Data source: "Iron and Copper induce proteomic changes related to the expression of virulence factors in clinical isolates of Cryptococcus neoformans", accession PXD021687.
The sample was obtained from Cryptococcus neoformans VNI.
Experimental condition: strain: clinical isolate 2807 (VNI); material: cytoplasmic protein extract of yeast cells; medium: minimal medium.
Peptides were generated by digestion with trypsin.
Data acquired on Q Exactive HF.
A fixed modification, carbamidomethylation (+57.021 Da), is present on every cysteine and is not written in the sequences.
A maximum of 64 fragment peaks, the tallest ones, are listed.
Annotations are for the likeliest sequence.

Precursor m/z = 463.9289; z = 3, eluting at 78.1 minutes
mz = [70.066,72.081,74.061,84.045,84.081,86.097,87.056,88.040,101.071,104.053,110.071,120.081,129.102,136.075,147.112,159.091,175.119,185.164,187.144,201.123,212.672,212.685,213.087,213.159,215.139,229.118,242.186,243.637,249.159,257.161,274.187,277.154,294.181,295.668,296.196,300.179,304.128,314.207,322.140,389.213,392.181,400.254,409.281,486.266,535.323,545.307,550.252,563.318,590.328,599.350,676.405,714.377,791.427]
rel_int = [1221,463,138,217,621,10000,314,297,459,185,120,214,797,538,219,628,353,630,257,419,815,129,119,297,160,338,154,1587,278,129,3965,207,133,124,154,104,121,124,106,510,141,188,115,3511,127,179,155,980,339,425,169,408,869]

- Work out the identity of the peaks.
  175.119 = y1+, 274.187 = y2+, 389.213 = y3+, 486.266 = y4+, 243.637 = y4++, 599.350 = y5+, 300.179 = y5++, 714.377 = y6+, 242.186 = b2+, 400.254 = b4+, 563.318 = b5+, 676.405 = b6+, 791.427 = b7+, 257.161 = y2-NH3+, 545.307 = b5-H2O+, 535.323 = a5+, 201.123 = int(LD-CO), 213.087 = int(PD), 229.118 = int(LD), 249.159 = int(YL-CO), 277.154 = int(YL), 304.128 = int(GTY-H2O), 322.140 = int(GTY), 392.181 = int(YLD), 70.066 = imm(P), 72.081 = imm(V), 74.061 = imm(T), 84.081 = imm(K-NH3), 86.097 = imm(L/I), 88.040 = imm(D), 136.075 = imm(Y)

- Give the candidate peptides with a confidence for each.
  KIGTYLDLPDVR
Estimated confidence: very high, 99%

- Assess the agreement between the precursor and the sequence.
  The deviation from the calculated m/z of 463.9294 is -1.1 ppm.

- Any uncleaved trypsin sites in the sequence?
  1 altogether: after K1.

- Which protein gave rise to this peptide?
  Carboxypeptidase (CNAG_01879, J9W1U6), residues 372 to 383.